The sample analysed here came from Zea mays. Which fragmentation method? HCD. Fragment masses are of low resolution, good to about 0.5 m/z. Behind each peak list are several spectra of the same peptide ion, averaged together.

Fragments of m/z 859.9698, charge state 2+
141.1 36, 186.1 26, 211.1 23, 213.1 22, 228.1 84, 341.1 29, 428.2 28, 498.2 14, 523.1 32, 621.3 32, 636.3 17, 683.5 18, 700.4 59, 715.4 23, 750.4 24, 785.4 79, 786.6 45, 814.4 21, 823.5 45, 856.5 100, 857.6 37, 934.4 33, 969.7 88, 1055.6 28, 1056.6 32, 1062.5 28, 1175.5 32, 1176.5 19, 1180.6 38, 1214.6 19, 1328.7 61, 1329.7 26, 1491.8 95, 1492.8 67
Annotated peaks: 211.1 b2-NH3; 228.1 b2; 428.2 y4-NH3; 621.3 b5; 750.4 b6; 785.4 y8; 786.6 y8 isotope; 856.5 y9; 857.6 y9 isotope; 934.4 b8; 969.7 y10; 1062.5 b10; 1175.5 b11; 1176.5 b11 isotope; 1328.7 y13; 1329.7 y13 isotope; 1491.8 y14; 1492.8 y14 isotope
Rank 1: VKYDDELAAGLVNAIK
Estimated probability: 0.99
Molecular formula: C77H127N19O25; Matched intensity: 66%; Backbone bonds with an ion: 8 of 15; Order not fixed by the main ion series: V1-K2, A9-G10, V12-K16